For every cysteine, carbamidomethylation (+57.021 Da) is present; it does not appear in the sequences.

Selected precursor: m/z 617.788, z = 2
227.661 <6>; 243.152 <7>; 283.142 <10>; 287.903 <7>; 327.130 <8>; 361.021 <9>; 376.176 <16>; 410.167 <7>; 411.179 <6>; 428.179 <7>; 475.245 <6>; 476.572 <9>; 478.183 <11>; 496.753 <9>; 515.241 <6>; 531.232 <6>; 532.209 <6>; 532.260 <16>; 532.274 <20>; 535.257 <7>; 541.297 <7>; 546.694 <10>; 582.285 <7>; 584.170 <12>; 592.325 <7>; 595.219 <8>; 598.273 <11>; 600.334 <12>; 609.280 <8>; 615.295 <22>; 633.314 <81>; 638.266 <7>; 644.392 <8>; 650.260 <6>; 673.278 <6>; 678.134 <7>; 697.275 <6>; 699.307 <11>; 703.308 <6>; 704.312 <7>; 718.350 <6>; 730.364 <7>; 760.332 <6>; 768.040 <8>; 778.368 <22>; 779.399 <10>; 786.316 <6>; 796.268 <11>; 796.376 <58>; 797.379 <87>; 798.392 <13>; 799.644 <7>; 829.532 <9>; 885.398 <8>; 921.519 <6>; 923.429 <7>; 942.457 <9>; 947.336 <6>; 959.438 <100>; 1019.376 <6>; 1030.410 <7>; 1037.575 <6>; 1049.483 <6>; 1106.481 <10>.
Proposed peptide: AGFYYTGVNDK 99%
PTMs: none; Formula: C57H79N13O18; Calculated mass: 1233.5666 Da; Matched intensity: 43%; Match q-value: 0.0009; Precursor neutral mass: 1233.561 Da; Stretches of unproven order: A1-F3, N9-K11
Ions assigned: y3 (376.176), int(YYT-H2O) (410.167), int(YYT) (428.179), y4 (475.245), y5-NH3 (515.241), y5 (532.274), precursor-NH3++ (609.280), y6-H2O (615.295), y6 (633.314), b6 (703.308), b7 (760.332), y7-H2O (778.368), y7 (796.376), y8 (959.438)

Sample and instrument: Material from Mus musculus was analysed. The proteins were cleaved with trypsin. What were the spectra measured on? timsTOF Pro.